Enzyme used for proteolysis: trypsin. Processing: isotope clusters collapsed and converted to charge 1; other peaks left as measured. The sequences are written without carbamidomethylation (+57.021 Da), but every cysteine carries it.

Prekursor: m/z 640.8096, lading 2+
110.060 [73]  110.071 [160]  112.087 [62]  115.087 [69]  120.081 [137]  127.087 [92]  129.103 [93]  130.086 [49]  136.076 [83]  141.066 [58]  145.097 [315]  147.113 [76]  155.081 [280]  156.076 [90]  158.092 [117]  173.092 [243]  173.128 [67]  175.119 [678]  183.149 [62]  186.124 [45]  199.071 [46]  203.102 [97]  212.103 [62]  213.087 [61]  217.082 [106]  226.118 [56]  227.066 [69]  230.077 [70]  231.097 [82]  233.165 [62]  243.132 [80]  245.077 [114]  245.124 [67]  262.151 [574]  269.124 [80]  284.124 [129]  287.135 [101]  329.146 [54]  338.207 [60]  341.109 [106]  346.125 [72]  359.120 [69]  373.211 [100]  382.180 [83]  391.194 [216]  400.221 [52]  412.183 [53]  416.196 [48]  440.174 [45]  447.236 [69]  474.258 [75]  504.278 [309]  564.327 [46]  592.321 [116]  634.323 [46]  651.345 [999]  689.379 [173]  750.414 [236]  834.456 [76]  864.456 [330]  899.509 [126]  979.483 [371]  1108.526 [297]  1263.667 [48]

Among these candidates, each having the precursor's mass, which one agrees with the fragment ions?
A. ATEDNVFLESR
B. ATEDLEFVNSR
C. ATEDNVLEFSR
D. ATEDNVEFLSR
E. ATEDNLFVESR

ATEDNVFLESR, candidate A.

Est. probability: 99%
Labelled peaks: imm R-NH3 at 112.087, imm F at 120.081, a2 at 145.097, b2-H2O at 155.081, y1-NH3 at 158.092, b2 at 173.092, y1 at 175.119, int(ES-H2O) at 199.071, int(TE-CO) at 203.102, int(TE-H2O) at 213.087, int(ES) at 217.082, int(ED-H2O) at 227.066, int(DN) at 230.077, int(TE) at 231.097, int(LE) at 243.132, int(ED) at 245.077, y2-NH3 at 245.124, y2 at 262.151, b3-H2O at 284.124, int(DNV) at 329.146, int(EDN-H2O) at 341.109, int(TED) at 346.125, int(EDN) at 359.120, y3 at 391.194, y4 at 504.278, y5-NH3 at 634.323, y5 at 651.345, y6 at 750.414, y7 at 864.456, y8 at 979.483, y9 at 1108.526